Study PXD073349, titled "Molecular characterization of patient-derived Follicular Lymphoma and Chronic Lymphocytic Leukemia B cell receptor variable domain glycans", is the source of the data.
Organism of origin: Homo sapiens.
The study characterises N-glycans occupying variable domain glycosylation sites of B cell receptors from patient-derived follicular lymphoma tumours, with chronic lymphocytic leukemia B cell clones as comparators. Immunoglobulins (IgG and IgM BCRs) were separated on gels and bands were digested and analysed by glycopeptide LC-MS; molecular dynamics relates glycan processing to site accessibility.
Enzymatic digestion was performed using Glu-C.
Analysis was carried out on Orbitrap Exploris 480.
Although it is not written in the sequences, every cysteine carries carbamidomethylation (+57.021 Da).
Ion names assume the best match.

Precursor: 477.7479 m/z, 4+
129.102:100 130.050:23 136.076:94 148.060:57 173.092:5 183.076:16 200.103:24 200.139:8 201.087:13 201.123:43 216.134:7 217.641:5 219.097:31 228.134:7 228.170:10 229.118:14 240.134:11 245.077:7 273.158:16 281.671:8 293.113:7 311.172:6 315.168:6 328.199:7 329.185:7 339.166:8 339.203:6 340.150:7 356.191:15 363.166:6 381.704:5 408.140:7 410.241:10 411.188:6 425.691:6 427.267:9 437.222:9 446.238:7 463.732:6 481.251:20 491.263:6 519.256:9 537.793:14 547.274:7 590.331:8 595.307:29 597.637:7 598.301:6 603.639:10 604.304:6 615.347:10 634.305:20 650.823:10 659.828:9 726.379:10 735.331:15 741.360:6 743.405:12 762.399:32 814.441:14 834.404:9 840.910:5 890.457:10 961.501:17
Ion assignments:
- 130.050: y1-18
- 136.076: imm Y
- 148.060: y1
- 200.103: internal AQ
- 200.139: internal KA
- 201.087: y2-18
- 201.123: internal DI-28
- 216.134: internal KS
- 219.097: y2
- 228.170: b2
- 229.118: internal DI
- 245.077: internal ED
- 293.113: internal YE
- 328.199: internal KAQ
- 363.166: internal AQY
- 381.704: y7^2
- 408.140: internal YED
- 410.241: b4-17
- 427.267: b4
- 437.222: y8-17^2
- 481.251: y9^2
- 491.263: internal KAQY
- 537.793: y10^2
- 547.274: y5
- 590.331: b5
- 595.307: y11^2
- 603.639: y16^3
- 634.305: y6
- 650.823: y12-18^2
- 659.828: y12^2
- 741.360: y13^2
- 762.399: y7
- 834.404: b7
- 840.910: y15^2
- 890.457: y8
- 961.501: y9
Assignment: VKAQYEDIAQKSKAEAE
How sure: firm, 99%
Modified residues: none
Formula: C82H134N22O30
Calculated monoisotopic mass: 1906.9636 Da
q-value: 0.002
Protein: Keratin, type II cytoskeletal 1 (KRT1, P04264)
Position in protein: 354-370
Protein's organism: Homo sapiens
Precursor neutral mass: 1906.962 Da
Order not shown by the fragments: A3-Q4, K13-E15